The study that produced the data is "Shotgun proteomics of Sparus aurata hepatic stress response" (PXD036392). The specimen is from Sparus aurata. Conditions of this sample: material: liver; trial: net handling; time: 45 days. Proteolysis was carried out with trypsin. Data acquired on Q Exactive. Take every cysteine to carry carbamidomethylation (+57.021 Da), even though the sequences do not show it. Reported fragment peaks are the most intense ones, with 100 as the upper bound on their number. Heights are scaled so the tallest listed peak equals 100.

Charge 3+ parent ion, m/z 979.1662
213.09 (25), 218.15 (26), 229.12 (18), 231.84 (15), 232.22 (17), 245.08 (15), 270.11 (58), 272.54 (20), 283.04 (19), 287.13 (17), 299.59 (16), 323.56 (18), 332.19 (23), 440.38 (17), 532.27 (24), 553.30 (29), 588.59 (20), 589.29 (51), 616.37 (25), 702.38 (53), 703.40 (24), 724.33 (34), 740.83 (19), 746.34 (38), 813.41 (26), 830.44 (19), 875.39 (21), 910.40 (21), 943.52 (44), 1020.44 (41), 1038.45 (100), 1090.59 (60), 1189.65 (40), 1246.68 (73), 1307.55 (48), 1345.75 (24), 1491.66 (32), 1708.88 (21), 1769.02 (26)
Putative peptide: YPSFGEAASQPDGLAVVGVFLQIGAENAK
Conf.: almost certain, 98%
Modifications: none
Formula: C133H203N33O42
Precursor error: +0.1 ppm
Intensity explained: 67%
Bonds covered: 14 of 28
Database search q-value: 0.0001
From protein: Carbonic anhydrase (LOC115570135, A0A671WGW8)
Protein positions: 154-182
Precursor neutral mass: 2934.477 Da
What each peak is:
mz,ion
213.09,PD internal
218.15,y2
270.11,PDG internal
287.13,ASQ internal
332.19,y3
532.27,y5
553.30,PDGLAV internal
589.29,y6
702.38,y7
813.41,y8-NH3
830.44,y8
943.52,y9
1020.44,b10-H2O
1038.45,b10
1090.59,y10
1189.65,y11
1246.68,y12
1307.55,b13
1345.75,y13
1491.66,b15